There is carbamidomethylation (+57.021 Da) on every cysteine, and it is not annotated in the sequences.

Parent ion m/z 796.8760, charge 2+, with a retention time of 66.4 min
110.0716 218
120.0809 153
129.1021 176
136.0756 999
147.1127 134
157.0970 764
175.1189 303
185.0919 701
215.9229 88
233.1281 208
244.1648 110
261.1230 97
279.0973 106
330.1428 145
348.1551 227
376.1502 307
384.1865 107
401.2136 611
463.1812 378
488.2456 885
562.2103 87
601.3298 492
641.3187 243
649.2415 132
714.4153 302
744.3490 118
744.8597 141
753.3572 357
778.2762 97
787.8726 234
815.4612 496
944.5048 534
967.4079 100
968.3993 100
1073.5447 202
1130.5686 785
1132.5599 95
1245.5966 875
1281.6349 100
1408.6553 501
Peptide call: SPYDGEETLLSPER
Confidence: confident
Other possibilities: nothing close
Formula: C68H105N17O27; Monoisotopic mass: 1591.7366 Da; Measured neutral mass: 1591.737 Da; Stretches of unproven order: P12-E13
Fragment assignments:
| m/z | ion |
|---|---|
| 175.12 | y1 |
| 401.21 | y3 |
| 488.25 | y4 |
| 601.33 | y5 |
| 714.42 | y6 |
| 815.46 | y7 |
| 944.50 | y8 |
| 1073.54 | y9 |
| 1130.57 | y10 |
| 1245.60 | y11 |
| 1408.66 | y12 |
| 753.36 | y13 2+ |
| 185.09 | b2 |
| 348.16 | b3 |
| 463.18 | b4 |
| 649.24 | b6 |
| 384.19 | y3-NH3 |
| 744.35 | y13-H2O 2+ |
| 330.14 | b3-H2O |
| 157.10 | a2 |
| 787.87 | precursor-H2O 2+ |
| 233.13 | PY-CO internal |
| 261.12 | PY internal |
| 279.10 | YD internal |
| 376.15 | PYD internal |
| 562.21 | PYDGE internal |
| 136.08 | Y immonium |

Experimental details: Source organism: Mus musculus. Protein cleavage by trypsin. Fragmentation: HCD.